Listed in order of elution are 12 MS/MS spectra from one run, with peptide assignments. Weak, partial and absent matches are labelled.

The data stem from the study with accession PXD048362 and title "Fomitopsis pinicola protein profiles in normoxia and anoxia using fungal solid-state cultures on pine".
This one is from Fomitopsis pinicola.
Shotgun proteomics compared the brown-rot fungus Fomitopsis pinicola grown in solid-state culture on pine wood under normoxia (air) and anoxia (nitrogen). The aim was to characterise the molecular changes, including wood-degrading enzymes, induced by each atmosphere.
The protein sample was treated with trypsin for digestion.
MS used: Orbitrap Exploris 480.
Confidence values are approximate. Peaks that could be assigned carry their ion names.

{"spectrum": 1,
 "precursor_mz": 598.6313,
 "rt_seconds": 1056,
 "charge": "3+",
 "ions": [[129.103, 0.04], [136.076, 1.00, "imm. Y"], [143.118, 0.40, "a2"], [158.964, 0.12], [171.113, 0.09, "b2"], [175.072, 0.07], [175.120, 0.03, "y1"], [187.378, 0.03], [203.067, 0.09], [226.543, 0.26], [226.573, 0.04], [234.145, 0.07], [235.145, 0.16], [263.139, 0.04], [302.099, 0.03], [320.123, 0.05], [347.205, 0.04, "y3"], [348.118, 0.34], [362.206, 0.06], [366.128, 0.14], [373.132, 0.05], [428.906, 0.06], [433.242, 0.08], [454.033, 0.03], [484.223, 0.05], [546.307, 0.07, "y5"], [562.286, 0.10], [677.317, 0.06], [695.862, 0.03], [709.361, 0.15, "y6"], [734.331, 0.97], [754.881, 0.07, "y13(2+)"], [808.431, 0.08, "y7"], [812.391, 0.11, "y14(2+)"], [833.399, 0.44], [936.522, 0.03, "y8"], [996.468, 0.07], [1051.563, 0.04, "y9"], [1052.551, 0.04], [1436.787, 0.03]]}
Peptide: AVDTNNQN[+0.9840]KVYAQTAR, probability 75%; or AVDTN[+0.9840]NQNKVYAQTAR, probability 10%; or AVDTNN[+0.9840]QNKVYAQTAR, probability 10%; or AVDTNNQ[+0.9840]NKVYAQTAR, probability 5%
The fragments leave the site open.
Source protein: Yeast cell wall synthesis Kre9/Knh1-like N-terminal domain-containing protein (FOMPIDRAFT_1025419, S8DSU7)

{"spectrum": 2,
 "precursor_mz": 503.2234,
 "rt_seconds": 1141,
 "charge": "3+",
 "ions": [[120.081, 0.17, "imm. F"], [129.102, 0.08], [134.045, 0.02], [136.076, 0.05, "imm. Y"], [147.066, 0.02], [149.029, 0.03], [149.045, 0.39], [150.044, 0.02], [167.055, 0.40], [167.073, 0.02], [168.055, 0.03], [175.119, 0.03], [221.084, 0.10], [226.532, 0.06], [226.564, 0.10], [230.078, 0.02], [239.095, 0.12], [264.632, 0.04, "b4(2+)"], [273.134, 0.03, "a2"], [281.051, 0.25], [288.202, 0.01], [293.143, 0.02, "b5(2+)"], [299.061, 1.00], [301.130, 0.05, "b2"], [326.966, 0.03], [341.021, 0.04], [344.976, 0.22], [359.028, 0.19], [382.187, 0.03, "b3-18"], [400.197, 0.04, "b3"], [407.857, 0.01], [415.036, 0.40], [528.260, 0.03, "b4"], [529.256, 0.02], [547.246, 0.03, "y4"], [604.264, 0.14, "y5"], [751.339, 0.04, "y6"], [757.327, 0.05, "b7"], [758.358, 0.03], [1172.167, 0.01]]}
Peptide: HYVQGGDFGNREE, probability 98%
Chemical formula: C64H90N20O23 | Intensity explained: 16% | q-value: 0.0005 | Source protein: 60S ribosomal protein L7 (FOMPIDRAFT_1024565, S8E162) | Order not shown by the fragments: H1-Y2, G6-D7, N10-E13

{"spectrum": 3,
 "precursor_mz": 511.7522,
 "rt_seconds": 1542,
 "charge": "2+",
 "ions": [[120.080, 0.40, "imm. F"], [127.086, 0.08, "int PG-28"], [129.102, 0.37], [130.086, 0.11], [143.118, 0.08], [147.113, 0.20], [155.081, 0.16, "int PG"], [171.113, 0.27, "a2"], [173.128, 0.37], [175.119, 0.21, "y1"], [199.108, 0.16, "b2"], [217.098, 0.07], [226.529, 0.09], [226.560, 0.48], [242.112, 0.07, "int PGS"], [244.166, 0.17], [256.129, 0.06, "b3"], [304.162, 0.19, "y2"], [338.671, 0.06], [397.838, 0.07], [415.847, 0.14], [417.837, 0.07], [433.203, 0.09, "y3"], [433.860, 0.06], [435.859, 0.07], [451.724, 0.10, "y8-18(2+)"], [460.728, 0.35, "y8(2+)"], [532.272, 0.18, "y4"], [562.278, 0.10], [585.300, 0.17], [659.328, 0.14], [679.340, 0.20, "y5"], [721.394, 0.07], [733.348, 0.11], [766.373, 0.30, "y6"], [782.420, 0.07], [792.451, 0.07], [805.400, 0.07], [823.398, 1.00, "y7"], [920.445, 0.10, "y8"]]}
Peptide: TPGSFVEER via the M+1 peak, probability 99%
Chemical formula: C44H68N12O16 | Intensity explained: 55% | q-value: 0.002 | Source protein: Uncharacterized protein (FOMPIDRAFT_141689, S8FA39) | Order not shown by the fragments: none

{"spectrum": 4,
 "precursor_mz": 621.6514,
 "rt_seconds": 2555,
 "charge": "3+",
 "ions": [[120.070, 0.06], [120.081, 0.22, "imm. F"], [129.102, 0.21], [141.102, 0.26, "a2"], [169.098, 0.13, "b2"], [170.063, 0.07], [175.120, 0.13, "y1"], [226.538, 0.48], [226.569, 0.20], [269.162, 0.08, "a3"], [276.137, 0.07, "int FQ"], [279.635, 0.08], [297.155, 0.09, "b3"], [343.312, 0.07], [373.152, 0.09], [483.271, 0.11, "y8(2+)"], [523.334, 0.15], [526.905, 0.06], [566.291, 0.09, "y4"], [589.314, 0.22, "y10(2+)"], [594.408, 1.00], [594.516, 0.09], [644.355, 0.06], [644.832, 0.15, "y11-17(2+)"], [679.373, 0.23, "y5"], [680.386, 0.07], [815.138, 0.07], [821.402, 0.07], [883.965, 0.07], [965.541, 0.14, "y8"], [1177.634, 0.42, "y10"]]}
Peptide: PAQNFQPDTGKIEVYR, probability 90%
Chemical formula: C83H127N23O26 | Intensity explained: 45% | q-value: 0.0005 | Order not shown by the fragments: P1-A2, N4-Q6, P7-D8, T9-K11, E13-Y15

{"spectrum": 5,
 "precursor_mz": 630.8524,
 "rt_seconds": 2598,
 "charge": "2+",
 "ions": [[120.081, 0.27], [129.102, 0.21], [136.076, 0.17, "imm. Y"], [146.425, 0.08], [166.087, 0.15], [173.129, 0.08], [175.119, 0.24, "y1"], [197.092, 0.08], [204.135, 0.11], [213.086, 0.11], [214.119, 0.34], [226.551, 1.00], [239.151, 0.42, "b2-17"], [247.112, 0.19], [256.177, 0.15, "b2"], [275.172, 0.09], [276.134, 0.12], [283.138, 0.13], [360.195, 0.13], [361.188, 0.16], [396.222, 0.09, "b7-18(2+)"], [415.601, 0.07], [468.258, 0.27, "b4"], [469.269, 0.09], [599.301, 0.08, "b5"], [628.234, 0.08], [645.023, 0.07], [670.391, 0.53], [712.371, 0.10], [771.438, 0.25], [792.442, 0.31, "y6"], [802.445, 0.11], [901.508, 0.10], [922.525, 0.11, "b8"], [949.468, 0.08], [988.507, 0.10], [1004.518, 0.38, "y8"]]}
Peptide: VRPDMPIIYR via the M+1 peak, probability 99%
Chemical formula: C57H94N16O14S | Intensity explained: 31% | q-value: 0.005 | Source protein: Uncharacterized protein (FOMPIDRAFT_161733, S8FP49) | Order not shown by the fragments: V1-R2, P3-D4, P6-I8

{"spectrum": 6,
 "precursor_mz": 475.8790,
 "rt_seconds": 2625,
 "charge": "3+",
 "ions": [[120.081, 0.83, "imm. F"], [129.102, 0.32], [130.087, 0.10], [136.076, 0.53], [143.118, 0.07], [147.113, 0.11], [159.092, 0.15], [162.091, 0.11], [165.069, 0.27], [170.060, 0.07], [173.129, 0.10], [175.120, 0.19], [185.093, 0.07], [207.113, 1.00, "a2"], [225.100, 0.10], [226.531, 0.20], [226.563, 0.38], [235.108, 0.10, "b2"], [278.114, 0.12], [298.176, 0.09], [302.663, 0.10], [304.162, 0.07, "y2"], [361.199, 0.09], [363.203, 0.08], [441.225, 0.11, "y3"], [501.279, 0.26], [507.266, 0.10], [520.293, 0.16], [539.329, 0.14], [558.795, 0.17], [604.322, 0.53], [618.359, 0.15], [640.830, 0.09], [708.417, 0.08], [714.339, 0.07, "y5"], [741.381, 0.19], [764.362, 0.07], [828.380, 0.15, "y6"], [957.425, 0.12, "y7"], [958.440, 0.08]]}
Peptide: SFSFENC[+57.0215]LHRE, probability 90%
Chemical formula: C61H88N18O20S | Intensity explained: 32% | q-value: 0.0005 | Source protein: Glycoside hydrolase family 5 domain-containing protein (FOMPIDRAFT_127526, S8EBG0) | Order not shown by the fragments: S1-F2, S3-F4, C7-L8, R10-E11

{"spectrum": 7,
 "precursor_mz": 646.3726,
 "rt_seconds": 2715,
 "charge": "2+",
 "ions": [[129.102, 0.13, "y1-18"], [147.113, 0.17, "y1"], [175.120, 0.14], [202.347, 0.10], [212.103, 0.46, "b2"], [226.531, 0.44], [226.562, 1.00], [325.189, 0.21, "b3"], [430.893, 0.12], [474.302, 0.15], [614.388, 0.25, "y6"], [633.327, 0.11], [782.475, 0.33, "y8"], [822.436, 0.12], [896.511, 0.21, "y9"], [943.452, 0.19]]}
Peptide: PNLANPAPGITVK, probability 99%
Chemical formula: C58H98N16O17 | Intensity explained: 42% | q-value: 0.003 | Order not shown by the fragments: P1-N2, P6-A7, P8-V12

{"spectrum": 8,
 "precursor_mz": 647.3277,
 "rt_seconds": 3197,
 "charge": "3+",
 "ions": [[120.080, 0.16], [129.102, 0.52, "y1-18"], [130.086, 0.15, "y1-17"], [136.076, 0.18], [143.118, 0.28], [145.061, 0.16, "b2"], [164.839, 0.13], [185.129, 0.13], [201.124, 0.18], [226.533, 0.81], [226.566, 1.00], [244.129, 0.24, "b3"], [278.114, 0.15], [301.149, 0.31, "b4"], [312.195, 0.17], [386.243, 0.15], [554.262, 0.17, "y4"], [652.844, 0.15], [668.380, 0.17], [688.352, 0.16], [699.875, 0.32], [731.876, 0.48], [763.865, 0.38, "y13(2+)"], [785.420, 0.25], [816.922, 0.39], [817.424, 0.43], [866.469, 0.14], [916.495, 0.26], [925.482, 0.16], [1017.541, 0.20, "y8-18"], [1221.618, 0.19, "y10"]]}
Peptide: SGVGISAM[+15.9949]SVLRPDLMM[+31.9898]K, probability 20%; or SGVGISAM[+15.9949]SVLRPDLM[+31.9898]MK, probability 15%
The fragments leave the site open.

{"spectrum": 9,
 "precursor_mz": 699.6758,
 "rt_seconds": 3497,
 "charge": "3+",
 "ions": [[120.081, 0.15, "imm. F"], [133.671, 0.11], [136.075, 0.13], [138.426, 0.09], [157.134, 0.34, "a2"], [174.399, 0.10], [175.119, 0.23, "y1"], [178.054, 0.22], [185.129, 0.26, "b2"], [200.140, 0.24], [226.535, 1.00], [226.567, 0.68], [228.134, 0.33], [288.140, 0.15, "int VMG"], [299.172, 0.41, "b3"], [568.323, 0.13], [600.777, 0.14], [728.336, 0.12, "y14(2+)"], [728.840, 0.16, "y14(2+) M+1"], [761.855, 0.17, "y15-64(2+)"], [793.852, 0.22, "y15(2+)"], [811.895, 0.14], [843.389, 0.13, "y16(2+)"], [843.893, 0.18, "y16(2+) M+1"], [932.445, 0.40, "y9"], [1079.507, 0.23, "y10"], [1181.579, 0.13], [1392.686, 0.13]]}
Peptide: ALNIVMGAM[+15.9949]TFGEEGKEGAR, probability 80%; or ALNIVM[+15.9949]GAMTFGEEGKEGAR, probability 10%
The fragments leave the site open.
Source protein: NADP-dependent oxidoreductase domain-containing protein (FOMPIDRAFT_1124669, S8FCD8)

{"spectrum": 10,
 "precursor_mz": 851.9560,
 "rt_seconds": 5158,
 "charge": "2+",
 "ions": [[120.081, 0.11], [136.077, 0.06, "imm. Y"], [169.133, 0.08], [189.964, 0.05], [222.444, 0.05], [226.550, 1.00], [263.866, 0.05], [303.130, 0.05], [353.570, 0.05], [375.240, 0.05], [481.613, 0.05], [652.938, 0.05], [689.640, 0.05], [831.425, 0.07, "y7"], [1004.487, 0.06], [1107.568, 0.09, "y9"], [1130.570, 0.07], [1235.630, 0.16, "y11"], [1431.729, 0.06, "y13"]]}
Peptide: GLTPVGAYLAQ[+0.9840]DDIIR, probability 75%

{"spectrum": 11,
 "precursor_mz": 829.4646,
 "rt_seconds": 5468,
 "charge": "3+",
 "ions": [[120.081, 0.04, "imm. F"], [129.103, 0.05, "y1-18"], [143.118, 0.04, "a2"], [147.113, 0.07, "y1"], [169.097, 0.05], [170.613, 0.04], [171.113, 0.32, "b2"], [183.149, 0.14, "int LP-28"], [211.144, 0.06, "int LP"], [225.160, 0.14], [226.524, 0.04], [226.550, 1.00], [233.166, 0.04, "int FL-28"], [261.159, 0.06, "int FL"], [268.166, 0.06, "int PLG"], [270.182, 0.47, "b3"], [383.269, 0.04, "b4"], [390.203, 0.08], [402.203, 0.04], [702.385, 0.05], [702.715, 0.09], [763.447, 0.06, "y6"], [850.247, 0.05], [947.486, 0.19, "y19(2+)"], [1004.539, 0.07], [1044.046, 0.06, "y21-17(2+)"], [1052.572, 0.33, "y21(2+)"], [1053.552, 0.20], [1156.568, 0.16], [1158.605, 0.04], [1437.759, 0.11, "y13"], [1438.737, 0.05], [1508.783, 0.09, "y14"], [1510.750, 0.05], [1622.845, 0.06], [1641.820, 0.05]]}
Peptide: VAVLPLGSGALAGNGFALDR[+14.0157]DFLAK, probability 20%; or VAVLPLGSGALAGNGFALDRD[+14.0157]FLAK, probability 15%
The fragments leave the site open.

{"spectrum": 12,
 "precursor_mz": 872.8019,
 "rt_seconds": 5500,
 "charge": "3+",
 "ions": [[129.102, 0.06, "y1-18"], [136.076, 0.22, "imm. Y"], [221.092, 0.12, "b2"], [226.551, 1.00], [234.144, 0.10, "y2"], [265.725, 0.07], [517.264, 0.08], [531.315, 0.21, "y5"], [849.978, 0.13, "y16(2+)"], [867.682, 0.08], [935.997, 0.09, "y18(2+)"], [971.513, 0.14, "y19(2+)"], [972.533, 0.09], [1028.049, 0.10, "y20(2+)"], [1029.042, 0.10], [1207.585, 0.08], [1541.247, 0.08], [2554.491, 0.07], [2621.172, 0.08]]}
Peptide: YGLDLLAGDVR[+14.0157]DNVTAGVLEPTVSK, probability 15%; or YGLDLLAGDVRD[+14.0157]NVTAGVLEPTVSK, probability 10%; or YGLDLLAGDVRDNVTAGVLE[+14.0157]PTVSK, probability 10%
The fragments leave the site open.